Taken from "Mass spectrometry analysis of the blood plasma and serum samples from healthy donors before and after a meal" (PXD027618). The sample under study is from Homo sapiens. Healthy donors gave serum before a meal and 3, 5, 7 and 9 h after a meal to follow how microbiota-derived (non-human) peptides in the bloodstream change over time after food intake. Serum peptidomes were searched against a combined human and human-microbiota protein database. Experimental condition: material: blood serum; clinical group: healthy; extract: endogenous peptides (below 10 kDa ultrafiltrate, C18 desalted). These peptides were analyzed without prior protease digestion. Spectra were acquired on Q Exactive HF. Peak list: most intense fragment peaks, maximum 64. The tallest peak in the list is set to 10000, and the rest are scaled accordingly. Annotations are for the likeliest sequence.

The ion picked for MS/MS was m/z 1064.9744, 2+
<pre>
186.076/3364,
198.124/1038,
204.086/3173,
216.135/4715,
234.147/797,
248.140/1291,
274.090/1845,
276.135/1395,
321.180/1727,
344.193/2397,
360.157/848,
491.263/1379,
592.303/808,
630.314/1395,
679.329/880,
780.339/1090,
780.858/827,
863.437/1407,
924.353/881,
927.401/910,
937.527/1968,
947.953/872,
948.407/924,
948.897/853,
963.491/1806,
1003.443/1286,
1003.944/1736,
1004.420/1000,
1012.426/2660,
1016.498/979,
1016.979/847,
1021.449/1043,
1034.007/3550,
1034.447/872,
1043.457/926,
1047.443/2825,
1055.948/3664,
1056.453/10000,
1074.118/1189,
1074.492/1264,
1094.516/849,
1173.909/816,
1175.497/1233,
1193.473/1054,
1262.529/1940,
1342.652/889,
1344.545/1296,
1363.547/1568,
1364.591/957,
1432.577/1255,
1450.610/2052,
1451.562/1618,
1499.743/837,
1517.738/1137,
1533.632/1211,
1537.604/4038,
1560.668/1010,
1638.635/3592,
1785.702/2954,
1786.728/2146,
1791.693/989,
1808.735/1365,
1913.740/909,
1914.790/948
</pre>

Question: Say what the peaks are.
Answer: 1012.426 (y9), 1175.497 (y10 +Y), 1262.529 (y11 +S), 1363.547 (y12 +T), 1450.610 (y13 +S), 1537.604 (y14 +S), 1638.635 (y15 +T), 1785.702 (y16 +F), 1913.740 (y17 +Q), 1021.449 (y18²⁺ +K), 216.135 (b2 +SK), 344.193 (b3 +Q), 491.263 (b4 +F), 592.303 (b5 +T), 679.329 (b6 +S), 780.339 (b14²⁺), 947.953 (b17²⁺ +STF), 1432.577 (y13-H2O), 948.407 (y17-H2O²⁺), 948.897 (y17-NH3²⁺), 198.124 (b2-H2O), 1003.443 (b18-H2O²⁺), 1003.944 (b18-NH3²⁺), 1055.948 (p-H2O²⁺), 1056.453 (p-NH3²⁺), 248.140 (internal-QF-CO), 276.135 (internal-QF), 1786.728 (y16 M+1)

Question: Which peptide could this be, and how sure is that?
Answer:
1. SKQFTSSTSYNRGDSTFES, 99%

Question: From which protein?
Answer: Fibrinogen alpha chain (FGA, P02671), residues 580 to 598.